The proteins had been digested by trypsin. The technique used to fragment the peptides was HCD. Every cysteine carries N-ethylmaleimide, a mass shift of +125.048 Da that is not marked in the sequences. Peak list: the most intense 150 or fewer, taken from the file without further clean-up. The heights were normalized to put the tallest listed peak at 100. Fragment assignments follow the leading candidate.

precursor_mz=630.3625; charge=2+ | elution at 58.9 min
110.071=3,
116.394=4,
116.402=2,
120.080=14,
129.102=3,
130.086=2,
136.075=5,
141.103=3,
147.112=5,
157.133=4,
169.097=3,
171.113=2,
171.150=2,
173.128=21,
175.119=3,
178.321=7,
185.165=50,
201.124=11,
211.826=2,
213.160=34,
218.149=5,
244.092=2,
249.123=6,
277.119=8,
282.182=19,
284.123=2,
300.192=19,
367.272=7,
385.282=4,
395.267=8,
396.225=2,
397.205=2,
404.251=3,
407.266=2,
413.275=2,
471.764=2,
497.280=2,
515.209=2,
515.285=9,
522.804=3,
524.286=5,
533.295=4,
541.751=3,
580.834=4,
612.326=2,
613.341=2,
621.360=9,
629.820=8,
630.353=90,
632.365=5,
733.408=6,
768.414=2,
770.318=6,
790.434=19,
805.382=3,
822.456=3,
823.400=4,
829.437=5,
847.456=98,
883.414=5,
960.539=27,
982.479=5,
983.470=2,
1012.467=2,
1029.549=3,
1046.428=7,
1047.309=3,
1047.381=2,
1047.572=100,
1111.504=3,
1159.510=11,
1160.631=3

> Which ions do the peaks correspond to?
1047.572 (y11), 847.456 (y9), 185.165 (a2), 213.160 (b2), 960.539 (y10), 282.182 (b3-H2O), 790.434 (y8), 300.192 (b3), 201.124 (y2-NH3), 621.360 (parent-H2O++), 515.285 (y5-H2O), 395.267 (b4-H2O), 733.408 (y7), 147.112 (y1), 632.365 (y6), 829.437 (y9-H2O), 524.286 (y11++), 218.149 (y2), 385.282 (a4), 580.834 (y12++), 533.295 (y5), 404.251 (y4), 1029.549 (y11-H2O), 129.102 (y1-H2O), 413.275 (b4), 471.764 (y10-H2O++), 130.086 (y1-NH3), 171.113 (int(IG))

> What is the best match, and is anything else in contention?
{"VLSIGGTVESVAK": "very strong"}

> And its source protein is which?
RHTO0S14e04896g1_1 (RHTO0S_14e04896g, A0A061BDR6, Rhodotorula toruloides), residues 109 to 121 (other genes whose proteins hold it: 2).

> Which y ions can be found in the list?
y1, y2, y4, y5, y6, y7, y8, y9, y10, y11 and y12.